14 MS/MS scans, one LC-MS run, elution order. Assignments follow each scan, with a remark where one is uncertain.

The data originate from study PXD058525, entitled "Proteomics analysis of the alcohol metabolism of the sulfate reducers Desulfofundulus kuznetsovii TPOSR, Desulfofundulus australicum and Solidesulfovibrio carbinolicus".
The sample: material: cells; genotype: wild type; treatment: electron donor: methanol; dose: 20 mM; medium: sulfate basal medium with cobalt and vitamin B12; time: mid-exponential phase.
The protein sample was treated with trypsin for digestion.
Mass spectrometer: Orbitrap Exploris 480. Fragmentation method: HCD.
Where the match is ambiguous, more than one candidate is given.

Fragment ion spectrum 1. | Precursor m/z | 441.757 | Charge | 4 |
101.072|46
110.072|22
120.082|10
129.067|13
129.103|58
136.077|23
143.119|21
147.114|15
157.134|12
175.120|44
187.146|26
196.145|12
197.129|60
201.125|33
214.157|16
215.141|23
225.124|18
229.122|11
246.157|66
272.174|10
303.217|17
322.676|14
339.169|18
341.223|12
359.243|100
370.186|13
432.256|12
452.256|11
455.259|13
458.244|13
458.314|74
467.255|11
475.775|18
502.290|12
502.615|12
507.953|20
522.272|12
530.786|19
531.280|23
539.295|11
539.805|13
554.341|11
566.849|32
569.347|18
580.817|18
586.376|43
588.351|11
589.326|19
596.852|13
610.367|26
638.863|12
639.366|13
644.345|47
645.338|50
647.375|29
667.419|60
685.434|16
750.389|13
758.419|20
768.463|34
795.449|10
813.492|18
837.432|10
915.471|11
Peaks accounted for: 175.12 (y1 +R) | 246.16 (y2 +A) | 359.24 (y3 +I) | 458.31 (y4 +V) | 586.38 (y5 +Q) | 685.43 (y6 +V) | 813.49 (y7 +Q) | 475.78 (y8^2 +H) | 596.85 (y10^2 +NK) | 647.38 (y11^2 +T) | 507.95 (y13^3 +DL) | 589.33 (b10^2) | 569.35 (y5-17) | 638.86 (y11-17^2) | 225.12 (b2-17) | 339.17 (b3-18) | 452.26 (b4-18) | 795.45 (b7-18) | 530.79 (b9-18^2) | 531.28 (b9-17^2) | 580.82 (b10-17^2) | 644.35 (b11-18^2) | 101.07 (a1) | 214.16 (a2) | 187.15 (int. LT-28) | 197.13 (int. LT-18) | 215.14 (int. LT) | 110.07 (imm(H)) | 639.37 (y11-17^2 iso1)
Candidate peptides:
  QLDLTNKHQVQVIAR at M+1 0.99

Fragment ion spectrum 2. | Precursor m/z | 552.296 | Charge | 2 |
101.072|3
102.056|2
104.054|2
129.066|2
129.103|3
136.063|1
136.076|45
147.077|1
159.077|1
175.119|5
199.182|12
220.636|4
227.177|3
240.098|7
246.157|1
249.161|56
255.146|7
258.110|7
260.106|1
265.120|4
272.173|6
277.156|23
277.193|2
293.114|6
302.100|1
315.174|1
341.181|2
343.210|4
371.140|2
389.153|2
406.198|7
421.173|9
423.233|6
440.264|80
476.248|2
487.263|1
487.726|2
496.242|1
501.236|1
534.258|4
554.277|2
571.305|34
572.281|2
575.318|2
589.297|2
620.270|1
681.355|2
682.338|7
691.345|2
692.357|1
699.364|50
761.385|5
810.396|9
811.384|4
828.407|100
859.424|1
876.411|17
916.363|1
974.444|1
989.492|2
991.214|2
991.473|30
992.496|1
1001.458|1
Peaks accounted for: 175.12 (y1 +R) | 246.16 (y2 +A) | 476.25 (y4 +TE) | 575.32 (y5 +V) | 761.39 (y7 +GE) | 876.41 (y8 +D) | 989.49 (y9 +L) | 227.18 (b2 +LL) | 199.18 (a2) | 102.06 (imm(E))
Candidate peptides:
  LLDGEVTEAR at M+1 0.90

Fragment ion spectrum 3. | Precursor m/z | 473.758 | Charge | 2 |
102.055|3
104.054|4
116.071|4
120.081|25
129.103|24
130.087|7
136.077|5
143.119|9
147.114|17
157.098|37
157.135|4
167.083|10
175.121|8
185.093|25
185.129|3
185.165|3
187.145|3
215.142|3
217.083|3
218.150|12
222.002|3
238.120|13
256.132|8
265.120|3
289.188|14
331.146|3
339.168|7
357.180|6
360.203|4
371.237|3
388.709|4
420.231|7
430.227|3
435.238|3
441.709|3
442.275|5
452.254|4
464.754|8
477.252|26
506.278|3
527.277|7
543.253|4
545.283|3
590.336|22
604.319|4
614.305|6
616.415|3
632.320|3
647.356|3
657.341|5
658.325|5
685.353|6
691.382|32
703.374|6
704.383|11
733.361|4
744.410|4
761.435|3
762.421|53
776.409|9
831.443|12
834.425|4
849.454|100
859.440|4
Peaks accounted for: 147.11 (y1 +K) | 218.15 (y2 +A) | 289.19 (y3 +A) | 420.23 (y4 +M) | 477.25 (y5 +G) | 590.34 (y6 +L) | 691.38 (y7 +T) | 762.42 (y8 +A) | 849.45 (y9 +S) | 185.09 (b2 +PS) | 256.13 (b3 +A) | 357.18 (b4 +T) | 658.33 (b7 +LGM) | 129.10 (y1-18) | 130.09 (y1-17) | 744.41 (y8-18) | 831.44 (y9-18) | 167.08 (b2-18) | 238.12 (b3-18) | 339.17 (b4-18) | 452.25 (b5-18) | 157.10 (a2) | 464.75 (p-18^2) | 187.15 (int. TL-28) | 215.14 (int. TL) | 331.15 (int. GMAA) | 104.05 (imm(M))
Candidate peptides:
  PSATLGMAAK 0.99

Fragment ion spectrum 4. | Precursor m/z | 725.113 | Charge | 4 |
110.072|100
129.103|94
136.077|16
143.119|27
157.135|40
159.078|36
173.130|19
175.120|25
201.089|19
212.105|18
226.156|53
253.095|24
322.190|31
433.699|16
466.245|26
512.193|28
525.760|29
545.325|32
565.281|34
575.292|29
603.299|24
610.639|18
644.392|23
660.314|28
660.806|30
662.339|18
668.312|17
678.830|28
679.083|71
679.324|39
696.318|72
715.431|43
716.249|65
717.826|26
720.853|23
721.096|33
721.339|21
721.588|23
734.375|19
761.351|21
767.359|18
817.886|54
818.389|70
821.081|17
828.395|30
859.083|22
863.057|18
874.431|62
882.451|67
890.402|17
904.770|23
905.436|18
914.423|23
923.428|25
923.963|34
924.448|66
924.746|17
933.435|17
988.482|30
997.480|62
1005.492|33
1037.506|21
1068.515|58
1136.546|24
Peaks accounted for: 175.12 (y1 +R) | 466.25 (y3 +YQ) | 882.45 (y7) | 997.48 (y8 +D) | 1068.52 (y9 +A) | 603.30 (y10^2 +H) | 660.31 (y11^2 +N) | 717.83 (y12^2 +D) | 767.36 (y13^2 +V) | 817.89 (y14^2 +T) | 874.43 (y15^2 +L) | 923.96 (y16^2 +V) | 988.48 (y17^2 +E) | 734.38 (y19^3 +PK) | 859.08 (y23^3) | 904.77 (y24^3 +H) | 678.83 (y24^4) | 322.19 (b3 +ALH) | 565.28 (b6 +DAG) | 696.32 (b7 +M) | 525.76 (b10^2 +PKE) | 575.29 (b11^2 +V) | 157.14 (a2) | 226.16 (int. PK) | 253.10 (int. HD) | 110.07 (imm(H)) | 136.08 (imm(Y)) | 679.08 (y24^4 iso1) | 818.39 (y14^2 iso1)
Candidate peptides:
  ALHDAGMPKEVLTVDNHADGPYVYQR at M+1 0.99

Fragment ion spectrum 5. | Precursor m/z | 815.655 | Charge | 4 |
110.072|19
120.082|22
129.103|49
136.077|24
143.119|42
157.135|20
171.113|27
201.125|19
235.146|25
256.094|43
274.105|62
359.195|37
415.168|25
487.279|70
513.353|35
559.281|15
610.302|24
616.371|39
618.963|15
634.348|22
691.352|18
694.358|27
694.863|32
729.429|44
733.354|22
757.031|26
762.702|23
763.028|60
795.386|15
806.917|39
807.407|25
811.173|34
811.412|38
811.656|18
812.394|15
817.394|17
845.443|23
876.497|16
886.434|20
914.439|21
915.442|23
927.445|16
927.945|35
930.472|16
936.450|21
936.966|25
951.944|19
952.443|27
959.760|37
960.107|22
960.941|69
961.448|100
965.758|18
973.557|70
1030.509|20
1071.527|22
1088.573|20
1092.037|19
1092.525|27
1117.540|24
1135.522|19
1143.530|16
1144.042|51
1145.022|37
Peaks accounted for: 513.35 (y4) | 729.43 (y6 +SE) | 876.50 (y7 +F) | 973.56 (y8 +P) | 487.28 (y8^2) | 1088.57 (y9 +D) | 694.36 (y12^2 +PMA) | 1071.53 (y19^2) | 1117.54 (b9) | 559.28 (b9^2) | 733.35 (b12^2 +PHN) | 817.39 (b14^2 +PA) | 936.45 (b16^2 +HT) | 1143.53 (b20^2) | 762.70 (b20^3) | 129.10 (y1-18) | 927.45 (b16-18^2) | 927.95 (b16-17^2) | 157.14 (a2) | 415.17 (int. PMAD) | 110.07 (imm(H)) | 120.08 (imm(F)) | 694.86 (y12^2 iso1) | 1144.04 (b20^2 iso1)
Candidate peptides:
  ALTFHDRFEPHNPAHTPMADPFSEPLRK at M+1 0.90

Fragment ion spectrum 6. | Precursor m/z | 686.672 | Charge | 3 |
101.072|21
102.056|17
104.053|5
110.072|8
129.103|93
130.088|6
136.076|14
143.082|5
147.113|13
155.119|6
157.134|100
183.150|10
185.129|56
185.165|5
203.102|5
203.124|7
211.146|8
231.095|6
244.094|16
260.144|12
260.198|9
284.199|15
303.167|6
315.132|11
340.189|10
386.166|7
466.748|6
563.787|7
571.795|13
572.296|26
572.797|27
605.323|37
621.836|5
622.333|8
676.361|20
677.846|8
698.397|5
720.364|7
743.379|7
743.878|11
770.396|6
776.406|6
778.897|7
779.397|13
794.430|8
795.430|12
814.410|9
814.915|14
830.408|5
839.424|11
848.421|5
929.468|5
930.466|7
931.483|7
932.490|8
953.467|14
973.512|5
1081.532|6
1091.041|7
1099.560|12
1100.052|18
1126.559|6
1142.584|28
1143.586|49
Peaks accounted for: 605.32 (y4) | 303.17 (y4^2) | 676.36 (y5 +A) | 839.42 (y6 +Y) | 953.47 (y7 +N) | 1081.53 (y8 +Q) | 720.36 (b6) | 848.42 (b7 +Q) | 830.41 (b7-18) | 101.07 (imm(Q)) | 102.06 (imm(E)) | 136.08 (imm(Y))
Candidate peptides:
  LKEDAYQQQNYAPWFR at M+1 0.90

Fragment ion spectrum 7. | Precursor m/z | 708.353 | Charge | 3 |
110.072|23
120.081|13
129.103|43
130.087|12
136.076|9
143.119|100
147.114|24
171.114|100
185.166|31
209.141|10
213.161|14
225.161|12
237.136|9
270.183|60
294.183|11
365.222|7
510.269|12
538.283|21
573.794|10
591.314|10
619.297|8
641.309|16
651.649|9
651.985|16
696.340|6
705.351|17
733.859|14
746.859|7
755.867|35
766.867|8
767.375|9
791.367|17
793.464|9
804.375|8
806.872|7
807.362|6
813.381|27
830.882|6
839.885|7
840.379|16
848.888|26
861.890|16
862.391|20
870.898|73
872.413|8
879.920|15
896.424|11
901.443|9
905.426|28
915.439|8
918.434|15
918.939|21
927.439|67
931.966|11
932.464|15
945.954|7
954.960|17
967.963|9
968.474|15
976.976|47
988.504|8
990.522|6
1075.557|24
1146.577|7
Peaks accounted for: no ion series assigned
Candidate peptides: unknown

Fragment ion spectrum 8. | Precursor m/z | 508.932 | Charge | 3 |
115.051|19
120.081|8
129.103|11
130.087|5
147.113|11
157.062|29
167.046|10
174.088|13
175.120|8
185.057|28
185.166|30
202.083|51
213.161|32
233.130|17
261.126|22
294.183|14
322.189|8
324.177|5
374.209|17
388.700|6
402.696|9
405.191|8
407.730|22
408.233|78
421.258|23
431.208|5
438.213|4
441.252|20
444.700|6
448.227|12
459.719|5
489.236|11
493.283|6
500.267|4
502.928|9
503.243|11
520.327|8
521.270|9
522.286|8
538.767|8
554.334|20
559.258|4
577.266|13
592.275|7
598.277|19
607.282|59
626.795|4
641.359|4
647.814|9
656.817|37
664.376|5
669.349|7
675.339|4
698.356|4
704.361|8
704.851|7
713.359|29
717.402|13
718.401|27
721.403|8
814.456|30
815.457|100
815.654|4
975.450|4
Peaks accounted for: 175.12 (y1 +R) | 322.19 (y2 +F) | 421.26 (y3 +V) | 520.33 (y4 +V) | 664.38 (y6 +GS) | 721.40 (y7 +G) | 607.28 (y11^2) | 405.19 (y11^3) | 656.82 (y12^2 +V) | 438.21 (y12^3) | 713.36 (y13^2 +L) | 213.16 (b2 +VL) | 675.34 (b6) | 598.28 (y11-18^2) | 647.81 (y12-18^2) | 704.85 (y13-17^2) | 185.17 (a2) | 502.93 (p-18^3) | 202.08 (int. GGS) | 120.08 (imm(F))
Candidate peptides:
  VLVPVEEGGSVVFR with a calcium ion in place of two protons (+37.947 Da) (unlocalised) 0.90

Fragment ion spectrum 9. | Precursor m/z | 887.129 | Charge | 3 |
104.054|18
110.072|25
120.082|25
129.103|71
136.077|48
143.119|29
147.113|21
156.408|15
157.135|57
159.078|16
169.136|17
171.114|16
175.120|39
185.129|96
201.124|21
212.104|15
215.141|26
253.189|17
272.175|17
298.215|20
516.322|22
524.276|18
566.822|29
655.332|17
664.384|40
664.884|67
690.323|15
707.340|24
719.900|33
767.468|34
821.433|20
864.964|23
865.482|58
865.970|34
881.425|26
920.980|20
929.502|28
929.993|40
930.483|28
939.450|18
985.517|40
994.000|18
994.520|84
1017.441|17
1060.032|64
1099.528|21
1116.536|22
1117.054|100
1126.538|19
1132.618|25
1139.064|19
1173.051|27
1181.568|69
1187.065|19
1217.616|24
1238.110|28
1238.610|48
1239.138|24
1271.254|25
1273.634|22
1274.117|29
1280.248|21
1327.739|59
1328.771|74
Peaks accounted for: 175.12 (y1 +R) | 516.32 (y4 +ELV) | 1327.74 (y11) | 664.38 (y11^2) | 821.43 (y13^2 +WQ) | 864.96 (y14^2 +S) | 929.50 (y15^2 +E) | 994.00 (y16^2 +E) | 1117.05 (y18^2 +N(deam)M) | 1181.57 (y19^2 +E) | 1238.11 (y20^2 +L) | 1273.63 (y21^2 +A) | 185.13 (b2 +IA) | 298.22 (b3 +L) | 719.90 (y12-17^2) | 920.98 (y15-17^2) | 985.52 (y16-17^2) | 1173.05 (y19-17^2) | 524.28 (b5-18) | 157.14 (a2) | 881.43 (p-17^3) | 104.05 (imm(M)) | 110.07 (imm(H)) | 1238.61 (y20^2 iso1)
Candidate peptides:
  IALEN(deam)MEESWQPVHEVHIELVR 0.65
  IALENMEESWQPVHEVHIELVR at M+1 0.20
  other 0.15

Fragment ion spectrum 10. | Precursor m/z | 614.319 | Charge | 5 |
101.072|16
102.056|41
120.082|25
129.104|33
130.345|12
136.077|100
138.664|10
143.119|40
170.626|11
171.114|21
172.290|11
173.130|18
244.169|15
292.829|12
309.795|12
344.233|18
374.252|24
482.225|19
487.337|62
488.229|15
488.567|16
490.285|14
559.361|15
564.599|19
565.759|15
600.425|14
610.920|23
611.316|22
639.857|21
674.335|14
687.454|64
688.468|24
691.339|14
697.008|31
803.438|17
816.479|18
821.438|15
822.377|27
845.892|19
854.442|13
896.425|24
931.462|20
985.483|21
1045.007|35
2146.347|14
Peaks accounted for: 374.25 (y3 +ARK) | 487.34 (y4 +I) | 244.17 (y4^2) | 600.43 (y5 +L) | 687.45 (y6 +S) | 344.23 (y6^2) | 490.29 (y8^2 +YE) | 639.86 (y11^2 +AID) | 803.44 (y14^2 +LDV) | 171.11 (b2 +AV) | 611.32 (b7) | 845.89 (b18^2) | 1045.01 (b22^2) | 129.10 (y1-18) | 143.12 (a2) | 610.92 (p-17^5) | 101.07 (imm(Q)) | 102.06 (imm(E)) | 136.08 (imm(Y))
Candidate peptides:
  AVQTGGPSGGALANKDLDVAIDYESLIARK with a potassium ion in place of a proton (+37.956 Da); the site is not settled 0.40
  other 0.60

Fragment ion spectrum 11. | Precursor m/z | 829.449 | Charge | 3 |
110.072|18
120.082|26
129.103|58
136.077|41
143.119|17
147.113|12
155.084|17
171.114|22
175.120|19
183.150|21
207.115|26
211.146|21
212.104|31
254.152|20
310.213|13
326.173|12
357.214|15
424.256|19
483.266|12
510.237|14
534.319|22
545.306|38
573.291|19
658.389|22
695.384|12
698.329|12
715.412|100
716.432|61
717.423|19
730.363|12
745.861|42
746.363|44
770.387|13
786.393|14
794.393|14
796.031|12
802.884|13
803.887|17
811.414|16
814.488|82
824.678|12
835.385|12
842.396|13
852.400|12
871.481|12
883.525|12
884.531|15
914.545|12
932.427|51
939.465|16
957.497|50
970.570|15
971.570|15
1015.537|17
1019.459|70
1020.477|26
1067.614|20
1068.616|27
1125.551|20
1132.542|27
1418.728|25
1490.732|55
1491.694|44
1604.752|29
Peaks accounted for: 175.12 (y1 +R) | 545.31 (y5) | 658.39 (y6 +L) | 715.41 (y7 +G) | 814.49 (y8 +V) | 970.57 (y10 +GV) | 1067.61 (y11 +P) | 534.32 (y11^2) | 1015.54 (y19^2) | 171.11 (b2 +LG) | 143.12 (a2) | 254.15 (int. PGV) | 110.07 (imm(H)) | 120.08 (imm(F)) | 136.08 (imm(Y)) | 971.57 (y10 iso1) | 1068.62 (y11 iso1)
Candidate peptides:
  LGDGLLFYHSVTN(deam)PGVVGLAEVAR at M+1 0.80
  LGDGLLFYHSVTNPGVVGLAEVAR at M+2 0.05

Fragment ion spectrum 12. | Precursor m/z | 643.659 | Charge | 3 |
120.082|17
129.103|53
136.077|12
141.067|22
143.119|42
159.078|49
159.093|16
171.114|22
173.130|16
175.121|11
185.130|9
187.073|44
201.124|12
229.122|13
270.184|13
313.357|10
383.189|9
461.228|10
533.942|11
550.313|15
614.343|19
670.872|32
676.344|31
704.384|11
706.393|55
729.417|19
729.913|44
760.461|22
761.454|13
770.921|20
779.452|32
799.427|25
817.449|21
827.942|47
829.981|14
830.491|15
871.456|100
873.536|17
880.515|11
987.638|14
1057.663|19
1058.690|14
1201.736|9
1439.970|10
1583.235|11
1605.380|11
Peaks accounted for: 175.12 (y1 +R) | 614.34 (y10^2) | 670.87 (y11^2 +L) | 706.39 (y12^2 +A) | 770.92 (y13^2 +E) | 799.43 (y14^2 +G) | 827.94 (y15^2 +G) | 871.46 (y16^2 +S) | 187.07 (b2 +GE) | 159.08 (a2) | 136.08 (imm(Y))
Candidate peptides:
  GESGGEALESLYAYLGRR at M+1 0.90

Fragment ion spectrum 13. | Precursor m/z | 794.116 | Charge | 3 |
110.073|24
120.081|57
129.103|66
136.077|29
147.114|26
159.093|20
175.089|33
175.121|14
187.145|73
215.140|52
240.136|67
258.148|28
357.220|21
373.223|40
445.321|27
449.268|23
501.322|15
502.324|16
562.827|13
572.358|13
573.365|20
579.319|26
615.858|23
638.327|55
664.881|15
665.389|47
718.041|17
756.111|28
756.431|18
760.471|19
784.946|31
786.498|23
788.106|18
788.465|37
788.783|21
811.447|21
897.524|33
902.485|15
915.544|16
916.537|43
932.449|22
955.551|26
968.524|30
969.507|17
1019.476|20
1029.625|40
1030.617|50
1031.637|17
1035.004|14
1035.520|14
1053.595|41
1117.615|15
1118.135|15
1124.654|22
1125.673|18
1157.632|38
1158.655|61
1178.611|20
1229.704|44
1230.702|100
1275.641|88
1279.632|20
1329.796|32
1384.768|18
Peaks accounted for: 147.11 (y1 +K) | 445.32 (y4 +LGK) | 760.47 (y7 +LSD) | 897.52 (y8 +H) | 449.27 (y8^2) | 1124.65 (y11 +AGV) | 562.83 (y11^2) | 955.55 (b9) | 1157.63 (b10 +W(ox)) | 579.32 (b10^2) | 1384.77 (b13 +VAG) | 968.52 (b18^2) | 1053.60 (b20^2 +LG) | 1117.62 (b21^2 +K) | 129.10 (y1-18) | 902.49 (b17-17^2) | 788.11 (p-18^3) | 110.07 (imm(H)) | 120.08 (imm(F)) | 159.09 (imm(W))
Candidate peptides:
  DFGVRPLIGW(ox)VAGVHLSDLGKK 0.40
  other 0.60

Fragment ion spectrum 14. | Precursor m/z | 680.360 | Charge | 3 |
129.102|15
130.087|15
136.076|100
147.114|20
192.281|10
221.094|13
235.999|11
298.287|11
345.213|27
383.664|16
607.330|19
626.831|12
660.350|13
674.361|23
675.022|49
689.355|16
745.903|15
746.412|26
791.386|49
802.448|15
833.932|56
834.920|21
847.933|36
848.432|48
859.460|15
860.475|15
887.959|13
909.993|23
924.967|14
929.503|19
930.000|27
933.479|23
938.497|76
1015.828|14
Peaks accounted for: 147.11 (y1 +K) | 345.21 (y3 +PT) | 689.36 (y13^2) | 745.90 (y14^2 +L) | 802.45 (y15^2 +I) | 859.46 (y16^2 +N) | 909.99 (y17^2 +T) | 938.50 (y18^2 +G) | 221.09 (b2 +YG) | 129.10 (y1-18) | 130.09 (y1-17) | 929.50 (y18-18^2) | 930.00 (y18-17^2) | 674.36 (p-18^3) | 136.08 (imm(Y)) | 746.41 (y14^2 iso1)
Candidate peptides:
  YGTNILINILNEAGGLPTK with a calcium ion in place of two protons (+37.947 Da); the site is not settled 0.40
  other 0.60